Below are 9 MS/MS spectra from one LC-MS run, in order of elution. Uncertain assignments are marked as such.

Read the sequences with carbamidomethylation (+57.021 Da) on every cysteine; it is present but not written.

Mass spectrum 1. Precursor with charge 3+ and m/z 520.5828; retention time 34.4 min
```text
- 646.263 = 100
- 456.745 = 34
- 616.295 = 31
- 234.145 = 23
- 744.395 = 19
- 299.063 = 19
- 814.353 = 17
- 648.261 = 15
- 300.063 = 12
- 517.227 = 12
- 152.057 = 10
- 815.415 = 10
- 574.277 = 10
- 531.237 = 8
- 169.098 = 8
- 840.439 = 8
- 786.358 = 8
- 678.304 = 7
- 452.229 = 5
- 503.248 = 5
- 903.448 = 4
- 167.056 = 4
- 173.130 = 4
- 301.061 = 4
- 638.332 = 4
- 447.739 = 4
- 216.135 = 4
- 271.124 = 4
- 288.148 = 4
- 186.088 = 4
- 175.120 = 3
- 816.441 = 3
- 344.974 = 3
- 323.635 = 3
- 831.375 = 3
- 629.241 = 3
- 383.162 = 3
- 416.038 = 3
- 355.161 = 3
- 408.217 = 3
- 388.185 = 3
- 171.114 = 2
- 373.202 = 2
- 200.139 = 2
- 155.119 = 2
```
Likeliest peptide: no peptide assigned
Observed mass: 1558.727 Da

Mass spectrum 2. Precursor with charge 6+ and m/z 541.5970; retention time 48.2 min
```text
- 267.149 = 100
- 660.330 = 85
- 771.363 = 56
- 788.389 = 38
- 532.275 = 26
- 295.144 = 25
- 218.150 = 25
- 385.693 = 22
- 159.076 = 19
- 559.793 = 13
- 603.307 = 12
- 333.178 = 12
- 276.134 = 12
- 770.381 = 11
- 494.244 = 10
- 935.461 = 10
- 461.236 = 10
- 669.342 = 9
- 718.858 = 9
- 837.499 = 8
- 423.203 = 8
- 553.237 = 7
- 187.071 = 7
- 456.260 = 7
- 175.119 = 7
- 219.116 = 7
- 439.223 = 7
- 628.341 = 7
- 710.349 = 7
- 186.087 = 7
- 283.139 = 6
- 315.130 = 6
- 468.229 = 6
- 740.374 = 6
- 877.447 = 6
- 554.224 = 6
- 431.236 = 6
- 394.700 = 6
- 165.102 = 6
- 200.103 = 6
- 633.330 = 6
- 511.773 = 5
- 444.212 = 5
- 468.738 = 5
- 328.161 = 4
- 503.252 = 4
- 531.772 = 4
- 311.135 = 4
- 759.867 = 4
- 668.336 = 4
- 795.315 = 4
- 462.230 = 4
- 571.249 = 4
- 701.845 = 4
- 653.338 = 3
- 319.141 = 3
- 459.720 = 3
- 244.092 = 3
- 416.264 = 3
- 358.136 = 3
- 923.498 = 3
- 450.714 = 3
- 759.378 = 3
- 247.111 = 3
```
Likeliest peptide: no confident match
Observed mass: 3243.538 Da
Part of the spectrum fits: FFQGAAQDAK [z=2] - y2 218.150, b2 295.144, y3 333.178, b3 423.203, y4 461.236, y5 532.275, y6 603.307, y7 660.330, y8 788.389, y9 935.461

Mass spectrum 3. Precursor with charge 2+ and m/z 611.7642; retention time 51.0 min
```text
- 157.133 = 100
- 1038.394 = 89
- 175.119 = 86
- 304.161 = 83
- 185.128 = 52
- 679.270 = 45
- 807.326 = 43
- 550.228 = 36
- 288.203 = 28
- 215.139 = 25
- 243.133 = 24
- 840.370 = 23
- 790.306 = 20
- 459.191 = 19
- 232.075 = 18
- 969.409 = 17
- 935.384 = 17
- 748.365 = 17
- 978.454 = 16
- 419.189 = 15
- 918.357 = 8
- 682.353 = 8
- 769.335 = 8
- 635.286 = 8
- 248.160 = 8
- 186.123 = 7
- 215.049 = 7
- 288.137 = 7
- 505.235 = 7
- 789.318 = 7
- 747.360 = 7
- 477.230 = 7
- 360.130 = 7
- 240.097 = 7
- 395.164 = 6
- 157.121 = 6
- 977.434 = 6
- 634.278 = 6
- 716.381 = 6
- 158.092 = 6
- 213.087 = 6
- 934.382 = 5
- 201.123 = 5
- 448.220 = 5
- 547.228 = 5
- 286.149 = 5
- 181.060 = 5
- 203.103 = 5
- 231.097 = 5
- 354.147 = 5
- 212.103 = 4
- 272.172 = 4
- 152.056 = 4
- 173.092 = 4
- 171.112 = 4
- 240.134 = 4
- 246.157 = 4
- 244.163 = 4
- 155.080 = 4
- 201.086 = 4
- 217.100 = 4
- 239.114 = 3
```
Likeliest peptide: no reliable match
Observed mass: 1221.514 Da

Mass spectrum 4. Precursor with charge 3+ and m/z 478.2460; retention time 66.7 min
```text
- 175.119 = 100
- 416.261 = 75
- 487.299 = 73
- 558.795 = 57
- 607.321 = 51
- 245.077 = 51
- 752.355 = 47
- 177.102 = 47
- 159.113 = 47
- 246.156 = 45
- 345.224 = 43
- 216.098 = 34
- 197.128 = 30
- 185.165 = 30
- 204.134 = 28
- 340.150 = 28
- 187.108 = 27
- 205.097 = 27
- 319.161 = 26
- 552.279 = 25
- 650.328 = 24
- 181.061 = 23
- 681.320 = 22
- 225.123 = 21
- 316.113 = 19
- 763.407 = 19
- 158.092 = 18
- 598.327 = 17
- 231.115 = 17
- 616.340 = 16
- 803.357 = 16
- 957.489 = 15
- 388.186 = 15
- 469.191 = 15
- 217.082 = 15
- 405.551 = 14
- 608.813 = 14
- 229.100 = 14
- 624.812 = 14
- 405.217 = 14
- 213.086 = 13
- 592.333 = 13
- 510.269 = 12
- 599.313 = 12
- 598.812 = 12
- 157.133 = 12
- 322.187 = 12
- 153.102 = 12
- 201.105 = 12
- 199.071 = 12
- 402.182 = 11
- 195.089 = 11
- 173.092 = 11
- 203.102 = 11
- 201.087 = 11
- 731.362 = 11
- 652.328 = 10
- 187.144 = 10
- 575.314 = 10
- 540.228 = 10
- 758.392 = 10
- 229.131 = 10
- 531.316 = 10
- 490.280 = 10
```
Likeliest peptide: unassigned
Observed mass: 1431.716 Da

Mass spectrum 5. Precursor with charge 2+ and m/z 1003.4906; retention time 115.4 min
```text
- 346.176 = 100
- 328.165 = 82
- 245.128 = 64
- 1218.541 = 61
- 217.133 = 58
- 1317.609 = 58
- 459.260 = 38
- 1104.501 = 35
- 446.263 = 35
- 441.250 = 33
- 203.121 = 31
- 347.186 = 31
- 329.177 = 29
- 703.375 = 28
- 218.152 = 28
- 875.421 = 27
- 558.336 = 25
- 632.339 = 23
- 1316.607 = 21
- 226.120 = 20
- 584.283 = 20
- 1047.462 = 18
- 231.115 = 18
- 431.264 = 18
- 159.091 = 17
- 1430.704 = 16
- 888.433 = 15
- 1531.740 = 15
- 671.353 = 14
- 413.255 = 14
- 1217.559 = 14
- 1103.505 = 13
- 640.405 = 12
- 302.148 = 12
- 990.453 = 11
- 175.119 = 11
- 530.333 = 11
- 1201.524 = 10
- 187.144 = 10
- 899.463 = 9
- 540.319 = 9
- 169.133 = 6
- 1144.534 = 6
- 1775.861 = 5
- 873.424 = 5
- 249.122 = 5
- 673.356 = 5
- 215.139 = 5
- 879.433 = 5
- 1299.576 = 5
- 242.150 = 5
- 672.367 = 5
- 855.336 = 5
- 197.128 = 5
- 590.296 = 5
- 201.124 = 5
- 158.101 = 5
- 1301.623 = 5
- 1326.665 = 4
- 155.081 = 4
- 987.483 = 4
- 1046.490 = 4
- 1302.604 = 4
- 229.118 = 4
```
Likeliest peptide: no reliable match
Observed mass: 2004.967 Da
Part of the spectrum fits: M(ox)VPFSIVNGGNGDAWVEAK [z=2] - y2 218.152, y4 446.263, y5 632.339, y6 703.375, y8 875.421, y10 1046.490, y11 1103.505, y12 1217.559

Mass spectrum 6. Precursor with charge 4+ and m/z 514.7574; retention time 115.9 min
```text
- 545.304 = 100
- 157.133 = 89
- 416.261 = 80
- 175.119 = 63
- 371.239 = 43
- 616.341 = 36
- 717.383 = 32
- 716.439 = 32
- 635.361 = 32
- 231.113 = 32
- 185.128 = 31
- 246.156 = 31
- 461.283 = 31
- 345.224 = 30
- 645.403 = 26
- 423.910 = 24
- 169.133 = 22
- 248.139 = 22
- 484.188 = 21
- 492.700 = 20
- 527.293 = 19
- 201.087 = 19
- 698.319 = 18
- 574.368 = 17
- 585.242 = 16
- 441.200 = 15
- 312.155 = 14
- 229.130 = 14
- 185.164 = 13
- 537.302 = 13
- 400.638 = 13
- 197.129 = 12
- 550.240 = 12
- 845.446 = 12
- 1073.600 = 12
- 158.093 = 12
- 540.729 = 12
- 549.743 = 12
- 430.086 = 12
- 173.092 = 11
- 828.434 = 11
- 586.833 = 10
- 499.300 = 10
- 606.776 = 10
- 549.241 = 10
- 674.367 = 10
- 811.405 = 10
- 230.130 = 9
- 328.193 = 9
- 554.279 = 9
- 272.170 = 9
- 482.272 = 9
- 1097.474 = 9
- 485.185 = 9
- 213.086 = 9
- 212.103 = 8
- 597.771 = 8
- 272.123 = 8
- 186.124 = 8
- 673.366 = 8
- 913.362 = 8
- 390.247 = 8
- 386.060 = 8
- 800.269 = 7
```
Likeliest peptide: unassigned
Observed mass: 2055.000 Da
Part of the spectrum fits: QFPVDEIAALASRK [z=3] - y3 390.247, y4 461.283, y5 574.368, y6 645.403, y7 716.439, y10 1073.600

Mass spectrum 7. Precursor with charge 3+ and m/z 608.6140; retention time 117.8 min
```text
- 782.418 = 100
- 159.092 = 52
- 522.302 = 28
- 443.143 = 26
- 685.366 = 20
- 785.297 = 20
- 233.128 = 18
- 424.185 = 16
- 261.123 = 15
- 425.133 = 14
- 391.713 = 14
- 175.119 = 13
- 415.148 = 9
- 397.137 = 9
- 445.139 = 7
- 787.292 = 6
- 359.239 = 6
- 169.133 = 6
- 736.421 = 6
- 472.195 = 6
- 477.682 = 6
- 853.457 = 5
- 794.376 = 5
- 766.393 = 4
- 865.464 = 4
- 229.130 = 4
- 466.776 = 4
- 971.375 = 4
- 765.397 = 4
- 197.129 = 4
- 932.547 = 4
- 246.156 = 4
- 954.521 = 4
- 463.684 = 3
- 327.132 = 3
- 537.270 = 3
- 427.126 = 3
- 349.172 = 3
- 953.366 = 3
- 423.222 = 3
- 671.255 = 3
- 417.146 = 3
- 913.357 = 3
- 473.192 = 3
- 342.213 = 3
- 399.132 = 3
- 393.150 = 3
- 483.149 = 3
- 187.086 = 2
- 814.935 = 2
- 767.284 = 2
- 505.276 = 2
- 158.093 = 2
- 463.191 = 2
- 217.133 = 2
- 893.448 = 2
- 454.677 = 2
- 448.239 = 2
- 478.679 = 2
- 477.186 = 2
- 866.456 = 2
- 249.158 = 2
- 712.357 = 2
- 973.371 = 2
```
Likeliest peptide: unassigned
Observed mass: 1822.820 Da

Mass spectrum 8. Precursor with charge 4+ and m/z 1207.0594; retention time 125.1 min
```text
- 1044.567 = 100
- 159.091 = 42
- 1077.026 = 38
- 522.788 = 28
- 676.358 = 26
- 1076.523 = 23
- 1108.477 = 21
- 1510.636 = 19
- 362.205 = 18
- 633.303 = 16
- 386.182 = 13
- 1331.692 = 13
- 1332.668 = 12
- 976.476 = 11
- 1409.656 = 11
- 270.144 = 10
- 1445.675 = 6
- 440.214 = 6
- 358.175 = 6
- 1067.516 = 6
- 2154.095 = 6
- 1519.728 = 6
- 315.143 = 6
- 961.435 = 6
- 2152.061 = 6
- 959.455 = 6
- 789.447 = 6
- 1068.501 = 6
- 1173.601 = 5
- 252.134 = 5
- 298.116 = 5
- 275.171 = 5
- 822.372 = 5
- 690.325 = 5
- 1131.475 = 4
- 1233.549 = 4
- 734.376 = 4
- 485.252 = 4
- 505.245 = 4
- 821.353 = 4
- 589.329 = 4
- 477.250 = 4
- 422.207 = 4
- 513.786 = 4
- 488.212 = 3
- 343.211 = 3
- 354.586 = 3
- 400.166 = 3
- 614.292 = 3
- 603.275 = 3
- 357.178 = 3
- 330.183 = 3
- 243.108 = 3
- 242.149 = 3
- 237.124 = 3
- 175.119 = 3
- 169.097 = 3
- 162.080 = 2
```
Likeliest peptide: none found
Observed mass: 4824.208 Da

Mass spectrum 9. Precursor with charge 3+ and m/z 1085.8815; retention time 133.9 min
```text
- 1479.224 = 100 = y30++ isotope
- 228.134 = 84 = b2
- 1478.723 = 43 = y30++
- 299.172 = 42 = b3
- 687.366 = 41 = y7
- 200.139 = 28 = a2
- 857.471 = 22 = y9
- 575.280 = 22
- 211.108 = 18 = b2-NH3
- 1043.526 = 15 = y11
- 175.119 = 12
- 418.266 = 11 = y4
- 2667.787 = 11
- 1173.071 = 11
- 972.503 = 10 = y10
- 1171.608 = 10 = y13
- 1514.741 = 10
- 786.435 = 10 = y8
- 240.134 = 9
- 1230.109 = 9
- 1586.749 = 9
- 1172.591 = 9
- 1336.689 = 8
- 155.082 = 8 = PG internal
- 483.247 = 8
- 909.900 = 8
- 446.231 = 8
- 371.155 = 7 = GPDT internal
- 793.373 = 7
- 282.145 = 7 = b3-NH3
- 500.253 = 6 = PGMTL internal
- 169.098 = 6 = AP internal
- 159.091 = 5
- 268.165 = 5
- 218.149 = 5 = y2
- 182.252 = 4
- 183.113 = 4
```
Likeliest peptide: NLAPGMTLLGELERESGDISGAADAVGPDTVAK picked at isotope +1 [probable, 90%]
Matched intensity: 75% | Observed mass: 3254.623 Da (M+1 peak)

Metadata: Organisms in this study: Alteromonas macleodii and Ruegeria pomeroyi DSS-3. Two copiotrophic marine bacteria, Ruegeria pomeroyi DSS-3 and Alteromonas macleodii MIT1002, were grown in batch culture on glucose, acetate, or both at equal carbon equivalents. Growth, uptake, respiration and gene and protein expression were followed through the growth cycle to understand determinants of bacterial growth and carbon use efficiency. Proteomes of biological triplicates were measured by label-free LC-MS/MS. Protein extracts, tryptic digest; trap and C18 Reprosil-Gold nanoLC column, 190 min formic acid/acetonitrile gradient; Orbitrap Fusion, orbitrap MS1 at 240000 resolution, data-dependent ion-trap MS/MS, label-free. Conditions of this sample: strain: DSS-3; material: cells; medium: acetate. The digest was prepared with trypsin. The spectra were recorded on Orbitrap Fusion.